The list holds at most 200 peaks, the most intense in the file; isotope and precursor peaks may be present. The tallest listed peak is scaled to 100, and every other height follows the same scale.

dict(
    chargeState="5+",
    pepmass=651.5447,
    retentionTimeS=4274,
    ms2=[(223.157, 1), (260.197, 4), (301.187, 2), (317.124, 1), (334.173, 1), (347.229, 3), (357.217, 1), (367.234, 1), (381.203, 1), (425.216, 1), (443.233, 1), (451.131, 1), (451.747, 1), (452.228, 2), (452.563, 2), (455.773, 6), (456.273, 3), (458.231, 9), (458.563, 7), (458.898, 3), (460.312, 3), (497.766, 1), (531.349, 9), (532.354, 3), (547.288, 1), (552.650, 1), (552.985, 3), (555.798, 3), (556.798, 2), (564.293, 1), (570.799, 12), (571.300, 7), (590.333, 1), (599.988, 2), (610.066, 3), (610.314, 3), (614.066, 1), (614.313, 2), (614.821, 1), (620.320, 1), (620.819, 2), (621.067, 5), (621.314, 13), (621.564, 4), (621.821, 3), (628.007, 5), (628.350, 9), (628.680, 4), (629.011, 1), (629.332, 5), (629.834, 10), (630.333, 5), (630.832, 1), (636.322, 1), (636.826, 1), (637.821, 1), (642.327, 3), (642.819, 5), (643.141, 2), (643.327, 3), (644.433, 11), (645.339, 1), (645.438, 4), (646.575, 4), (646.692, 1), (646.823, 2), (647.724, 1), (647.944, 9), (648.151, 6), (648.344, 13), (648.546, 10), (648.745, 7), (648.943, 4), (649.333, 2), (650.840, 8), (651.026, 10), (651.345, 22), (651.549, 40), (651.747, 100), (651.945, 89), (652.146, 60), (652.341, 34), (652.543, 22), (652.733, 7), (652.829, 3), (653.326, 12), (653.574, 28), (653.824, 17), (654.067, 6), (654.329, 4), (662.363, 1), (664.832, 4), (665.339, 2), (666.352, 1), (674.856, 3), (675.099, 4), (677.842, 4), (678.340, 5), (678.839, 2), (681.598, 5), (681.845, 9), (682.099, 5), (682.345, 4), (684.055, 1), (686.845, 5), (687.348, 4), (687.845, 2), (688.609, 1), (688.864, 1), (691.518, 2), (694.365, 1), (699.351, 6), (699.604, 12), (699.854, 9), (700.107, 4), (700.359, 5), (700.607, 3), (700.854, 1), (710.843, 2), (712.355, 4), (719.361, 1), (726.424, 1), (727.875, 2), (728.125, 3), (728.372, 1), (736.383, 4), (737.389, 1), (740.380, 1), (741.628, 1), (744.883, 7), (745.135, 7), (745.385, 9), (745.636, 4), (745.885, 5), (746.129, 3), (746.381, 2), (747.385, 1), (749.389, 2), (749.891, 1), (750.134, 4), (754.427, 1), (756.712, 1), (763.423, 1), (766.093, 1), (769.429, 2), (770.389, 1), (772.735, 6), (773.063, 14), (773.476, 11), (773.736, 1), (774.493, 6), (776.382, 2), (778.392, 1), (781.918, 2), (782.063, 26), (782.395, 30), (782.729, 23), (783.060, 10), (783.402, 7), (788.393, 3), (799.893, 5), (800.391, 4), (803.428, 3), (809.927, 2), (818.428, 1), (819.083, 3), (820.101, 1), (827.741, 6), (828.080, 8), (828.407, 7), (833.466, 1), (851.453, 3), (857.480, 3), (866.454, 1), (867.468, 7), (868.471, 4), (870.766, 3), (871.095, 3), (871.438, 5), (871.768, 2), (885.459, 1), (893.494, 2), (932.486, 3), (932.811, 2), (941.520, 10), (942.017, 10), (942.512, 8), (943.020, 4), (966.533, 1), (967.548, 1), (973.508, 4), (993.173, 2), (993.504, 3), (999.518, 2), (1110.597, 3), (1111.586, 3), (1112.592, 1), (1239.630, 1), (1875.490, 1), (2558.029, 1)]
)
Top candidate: ARFERLETHMTPEMFRTPLHEIALSIK
Certainty: 0.99
Calculated mass: 3252.6900 Da
Explained intensity: 50%
From protein: ATP-dependent RNA helicase A (DHX9, Q08211)
Measured neutral mass: 3252.687 Da
Order not fixed by the main ion series: A1-E7, T8-H9, P12-E13, M14-R16, T17-L19, I26-K27
Fragment ions: p^5 isotope 651.747, p^5 2nd isotope 651.945, p^5 3rd isotope 652.146, p^5 651.549, b19+++ isotope 782.395, b19+++ 782.063, b19+++ 2nd isotope 782.729, b9++ 570.799, y7 773.476, y6 644.433, b19+++ 3rd isotope 783.060, y16++ isotope 942.017, y16++ 941.520, b11+++ 458.231, p-H2O^5 647.944, y5 531.349, y16++ 2nd isotope 942.512, b20+++ isotope 828.080, b20+++ 2nd isotope 828.407, b9++ isotope 571.300, b11+++ isotope 458.563, b20+++ 827.741, y8++ 455.773, p-NH3^5 648.151, b13++ 799.893, b11++ 686.845, y16+++ 628.007, b16+++ 678.340, b11-H2O++ 677.842, y16++ 3rd isotope 943.020, y6 isotope 645.438, b11++ isotope 687.348, y2 260.197, b13++ isotope 800.391, b21+++ isotope 871.095, y8++ isotope 456.273, y3 347.229, b21+++ 870.766, y5 isotope 532.354, b11+++ 2nd isotope 458.898, y4 460.312, b11++ 2nd isotope 687.845, y8-NH3 893.494, b7-NH3++ 443.233, b7++ 451.747, b10++ 636.322, y14+++ 552.650, b7-NH3 885.459, y13-NH3++ 754.427, internal PLHEI 590.333, b10++ isotope 636.826

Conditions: The sample comes from Homo sapiens. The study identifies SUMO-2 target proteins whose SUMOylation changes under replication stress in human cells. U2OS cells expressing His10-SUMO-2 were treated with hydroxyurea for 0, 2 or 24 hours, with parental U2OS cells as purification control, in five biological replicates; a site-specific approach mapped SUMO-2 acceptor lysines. Sample conditions: strain: U2OS; treatment: untreated; time: 0 h; extract: His10-SUMO-2 conjugate purification (denaturing). Digestion: trypsin. Dissociation method: HCD.